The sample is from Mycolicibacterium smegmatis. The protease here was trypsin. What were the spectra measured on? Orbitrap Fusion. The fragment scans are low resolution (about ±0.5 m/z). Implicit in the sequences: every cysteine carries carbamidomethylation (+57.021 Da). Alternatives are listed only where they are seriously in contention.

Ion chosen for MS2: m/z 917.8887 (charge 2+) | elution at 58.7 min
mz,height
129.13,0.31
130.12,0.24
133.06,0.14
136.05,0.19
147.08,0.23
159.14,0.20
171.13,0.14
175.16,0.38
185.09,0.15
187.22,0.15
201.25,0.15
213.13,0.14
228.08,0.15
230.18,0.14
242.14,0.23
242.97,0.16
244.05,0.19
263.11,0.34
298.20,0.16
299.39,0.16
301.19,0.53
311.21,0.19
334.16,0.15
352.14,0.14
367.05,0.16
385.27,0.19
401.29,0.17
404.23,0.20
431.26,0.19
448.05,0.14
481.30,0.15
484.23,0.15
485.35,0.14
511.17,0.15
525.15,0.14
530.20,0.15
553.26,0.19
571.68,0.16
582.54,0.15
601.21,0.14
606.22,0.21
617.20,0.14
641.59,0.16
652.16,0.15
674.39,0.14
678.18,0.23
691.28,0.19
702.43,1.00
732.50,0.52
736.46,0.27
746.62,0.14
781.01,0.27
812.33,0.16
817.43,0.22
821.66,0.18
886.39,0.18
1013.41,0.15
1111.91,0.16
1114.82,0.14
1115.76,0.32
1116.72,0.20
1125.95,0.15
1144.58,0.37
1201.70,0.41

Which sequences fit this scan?
#1 ANDM[+15.9949]WGPTEDPNSAWK: secure

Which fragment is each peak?
129.13 -> y1-H2O | 147.08 -> y1 | 159.14 -> W immonium | 301.19 -> b3 | 404.23 -> y3 | 431.26 -> b4-NH3 | 606.22 -> a5 | 617.20 -> b5-NH3 | 691.28 -> b6 | 702.43 -> y6 | 817.43 -> y7 | 1144.58 -> y10 | 1201.70 -> y11

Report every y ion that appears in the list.
y1, y3, y6, y7, y10 and y11.

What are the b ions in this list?
b3 and b6.

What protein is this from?
Diacylglycerol acyltransferase/mycolyltransferase Ag85B (fbpB, A0QU51), residues 216 to 231.

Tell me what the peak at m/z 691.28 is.
The annotation at m/z 691.28 is b6, which stands for the first 6 residues (ANDMWG), charge 1+.